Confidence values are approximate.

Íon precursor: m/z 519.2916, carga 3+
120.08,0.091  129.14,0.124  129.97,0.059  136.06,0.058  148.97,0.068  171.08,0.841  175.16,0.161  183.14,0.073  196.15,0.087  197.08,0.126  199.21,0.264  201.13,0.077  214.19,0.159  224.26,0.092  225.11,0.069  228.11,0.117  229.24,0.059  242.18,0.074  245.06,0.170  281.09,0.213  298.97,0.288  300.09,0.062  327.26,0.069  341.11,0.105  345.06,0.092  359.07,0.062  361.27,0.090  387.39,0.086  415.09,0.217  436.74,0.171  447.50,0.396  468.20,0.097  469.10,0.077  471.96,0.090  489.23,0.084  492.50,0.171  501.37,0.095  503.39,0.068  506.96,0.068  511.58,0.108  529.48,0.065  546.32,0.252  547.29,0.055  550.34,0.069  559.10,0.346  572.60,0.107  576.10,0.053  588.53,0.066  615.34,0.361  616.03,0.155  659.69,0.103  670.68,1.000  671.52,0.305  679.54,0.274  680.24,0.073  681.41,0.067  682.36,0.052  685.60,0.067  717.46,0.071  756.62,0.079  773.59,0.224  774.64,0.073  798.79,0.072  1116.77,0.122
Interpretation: VVQLDEVNLGKWR [99%]
Mods: none; Theoretical neutral mass: 1554.8518 Da; Intensity explained: 55%; Backbone bonds with an ion: 11 of 12; Protein match: C4-dicarboxylate ABC transporter (dctP, A0A1S1P477); Protein positions: 299-311; Taxon: Methylorubrum extorquens; Residues the ladder does not order: none
Interpreted peaks:
| m/z | ion |
|---|---|
| 175.16 | y1 |
| 361.27 | y2 |
| 489.23 | y3 |
| 546.32 | y4 |
| 659.69 | y5 |
| 773.59 | y6 |
| 387.39 | y6++ |
| 436.74 | y7++ |
| 501.37 | y8++ |
| 1116.77 | y9 |
| 559.10 | y9++ |
| 615.34 | y10++ |
| 679.54 | y11++ |
| 199.21 | b2 |
| 327.26 | b3 |
| 529.48 | y4-NH3 |
| 492.50 | y8-H2O++ |
| 670.68 | y11-H2O++ |
| 447.50 | y11-H2O+++ |
| 171.08 | a2 |
| 547.29 | y4 M+1 |
| 774.64 | y6 M+1 |

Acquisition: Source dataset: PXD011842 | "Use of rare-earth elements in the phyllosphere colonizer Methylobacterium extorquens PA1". The sample was prepared from Methylorubrum extorquens PA1. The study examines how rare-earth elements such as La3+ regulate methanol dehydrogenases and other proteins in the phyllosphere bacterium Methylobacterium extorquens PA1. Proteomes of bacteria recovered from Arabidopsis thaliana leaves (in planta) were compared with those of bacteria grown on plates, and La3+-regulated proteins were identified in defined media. Experimental condition: strain: PA1; material: bacterial cells. Proteolytic enzyme: trypsin. Fragmentation by HCD; spectra measured on Orbitrap Fusion. Fragment m/z values are accurate only to about 0.5.